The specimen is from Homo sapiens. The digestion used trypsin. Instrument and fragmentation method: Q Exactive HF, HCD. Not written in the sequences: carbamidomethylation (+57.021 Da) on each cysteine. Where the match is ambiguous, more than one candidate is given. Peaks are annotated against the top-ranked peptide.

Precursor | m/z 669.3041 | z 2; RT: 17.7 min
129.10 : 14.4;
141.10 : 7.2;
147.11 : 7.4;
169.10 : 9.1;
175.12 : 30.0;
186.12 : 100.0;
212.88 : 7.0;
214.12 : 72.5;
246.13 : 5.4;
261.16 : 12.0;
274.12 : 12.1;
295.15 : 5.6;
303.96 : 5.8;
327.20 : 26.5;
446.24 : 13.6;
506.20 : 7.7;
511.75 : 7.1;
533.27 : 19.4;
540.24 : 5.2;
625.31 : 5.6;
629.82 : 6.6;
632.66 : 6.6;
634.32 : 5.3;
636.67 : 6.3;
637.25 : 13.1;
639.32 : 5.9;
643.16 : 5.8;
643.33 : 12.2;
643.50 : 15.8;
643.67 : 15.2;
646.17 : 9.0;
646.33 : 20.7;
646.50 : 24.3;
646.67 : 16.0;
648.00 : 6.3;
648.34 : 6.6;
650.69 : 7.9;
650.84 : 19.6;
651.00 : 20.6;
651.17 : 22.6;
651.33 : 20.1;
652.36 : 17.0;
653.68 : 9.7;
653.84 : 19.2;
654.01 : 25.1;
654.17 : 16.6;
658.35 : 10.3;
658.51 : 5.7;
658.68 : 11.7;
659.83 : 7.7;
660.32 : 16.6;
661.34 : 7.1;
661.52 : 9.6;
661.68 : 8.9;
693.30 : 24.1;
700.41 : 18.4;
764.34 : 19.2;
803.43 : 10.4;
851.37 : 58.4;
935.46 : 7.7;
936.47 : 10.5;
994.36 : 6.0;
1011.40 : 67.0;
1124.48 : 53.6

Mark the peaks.
* 147.11 = y1
* 261.16 = y3
* 446.24 = y5
* 533.27 = y6
* 693.30 = y7
* 764.34 = y8
* 851.37 = y9
* 1011.40 = y10
* 506.20 = y10 2+
* 1124.48 = y11
* 214.12 = b2
* 327.20 = b3
* 129.10 = y1-H2O
* 994.36 = y10-NH3
* 186.12 = a2
* 246.13 = int LC-CO
* 274.12 = int LC

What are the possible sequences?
{"NVLCSACSGQGGK": "very high"}

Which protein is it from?
DnaJ homolog subfamily A member 2 (DNAJA2, O60884), residues 140 to 152.